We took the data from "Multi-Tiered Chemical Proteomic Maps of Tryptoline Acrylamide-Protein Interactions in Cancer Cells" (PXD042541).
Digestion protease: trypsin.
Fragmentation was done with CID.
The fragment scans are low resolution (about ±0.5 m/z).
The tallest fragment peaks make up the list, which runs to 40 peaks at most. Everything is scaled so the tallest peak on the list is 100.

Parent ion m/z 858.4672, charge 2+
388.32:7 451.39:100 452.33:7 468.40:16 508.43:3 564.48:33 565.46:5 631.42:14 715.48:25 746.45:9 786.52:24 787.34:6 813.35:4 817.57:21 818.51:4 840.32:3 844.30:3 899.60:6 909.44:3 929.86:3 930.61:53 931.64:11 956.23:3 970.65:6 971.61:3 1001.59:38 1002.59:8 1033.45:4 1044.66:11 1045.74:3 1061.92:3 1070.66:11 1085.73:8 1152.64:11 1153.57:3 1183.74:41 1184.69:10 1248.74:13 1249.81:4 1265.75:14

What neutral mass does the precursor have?
1714.920 Da, where the mass equals 2 times (m/z − 1.00728).

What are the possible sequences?
[TMTpro]-YYDAIAC[Trioxidation]LK[TMTpro], probability 90%

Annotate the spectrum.
451.39 -> y1 | 452.33 -> y1 isotope | 468.40 -> b1 | 564.48 -> y2 | 565.46 -> y2 isotope | 631.42 -> b2 | 715.48 -> y3 | 746.45 -> b3 | 786.52 -> y4 | 787.34 -> y4 isotope | 817.57 -> b4 | 818.51 -> b4 isotope | 899.60 -> y5 | 930.61 -> b5 | 931.64 -> b5 isotope | 970.65 -> y6 | 971.61 -> y6 isotope | 1001.59 -> b6 | 1002.59 -> b6 isotope | 1085.73 -> y7 | 1152.64 -> b7 | 1153.57 -> b7 isotope | 1248.74 -> y8 | 1249.81 -> y8 isotope | 1265.75 -> b8

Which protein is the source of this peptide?
AH receptor-interacting protein (AIP, O00170), residues 202 to 210.

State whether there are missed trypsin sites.
Missed cleavages: none.